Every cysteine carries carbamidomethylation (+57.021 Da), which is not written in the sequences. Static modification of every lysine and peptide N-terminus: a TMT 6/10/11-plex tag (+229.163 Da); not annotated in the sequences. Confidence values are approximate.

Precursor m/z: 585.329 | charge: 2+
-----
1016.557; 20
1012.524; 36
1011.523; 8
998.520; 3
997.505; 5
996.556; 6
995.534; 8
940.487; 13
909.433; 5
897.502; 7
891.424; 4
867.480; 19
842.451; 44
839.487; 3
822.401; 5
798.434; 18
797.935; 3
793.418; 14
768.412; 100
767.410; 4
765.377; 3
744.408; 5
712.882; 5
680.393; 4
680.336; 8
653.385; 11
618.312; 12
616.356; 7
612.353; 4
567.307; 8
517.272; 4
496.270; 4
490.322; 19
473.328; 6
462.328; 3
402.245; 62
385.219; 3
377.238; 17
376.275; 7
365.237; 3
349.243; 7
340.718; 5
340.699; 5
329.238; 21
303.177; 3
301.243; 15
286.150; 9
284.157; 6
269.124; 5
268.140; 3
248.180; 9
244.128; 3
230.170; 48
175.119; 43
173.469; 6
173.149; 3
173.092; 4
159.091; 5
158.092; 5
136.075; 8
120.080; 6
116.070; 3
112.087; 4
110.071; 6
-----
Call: FLYDVQR - near certain
Calculated mass: 1168.6443 Da
Share of listed intensity explained: 54%
Protein: ubiquitinyl hydrolase 1 (CTHT_0061210, G0SF90)
Observed mass: 1168.643 Da
Order not fixed by the main ion series: none
Fragment matches: [(768.412, "b4"), (402.245, "y3"), (230.170, "tag ion"), (175.119, "y1"), (490.322, "b2"), (867.480, "b5"), (377.238, "b1"), (793.418, "y6"), (653.385, "b3"), (286.150, "y2-NH3"), (680.336, "y5"), (995.534, "b6"), (136.075, "imm(Y)"), (349.243, "a1"), (120.080, "imm(F)"), (158.092, "y1-NH3"), (517.272, "y4"), (112.087, "imm(R-NH3)"), (303.177, "y2"), (462.328, "a2"), (385.219, "y3-NH3"), (839.487, "a5")]
Likely also present: VPEGWVVR/2 at m/z 585.85, with b4 612.353, y5 616.356, b5 798.434, y7 842.451, b6 897.502

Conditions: Sample source (organism): Thermochaetoides thermophila. Conditions of this sample: strain: CGMCC 3.17990; material: mycelium; medium: CCM medium; time: 3 days growth; temperature: 30, 50 and 55 °C mixed in one TMT set; fraction: 14. Digestion of the proteins employed trypsin. Spectra were recorded on Q Exactive Plus using HCD fragmentation.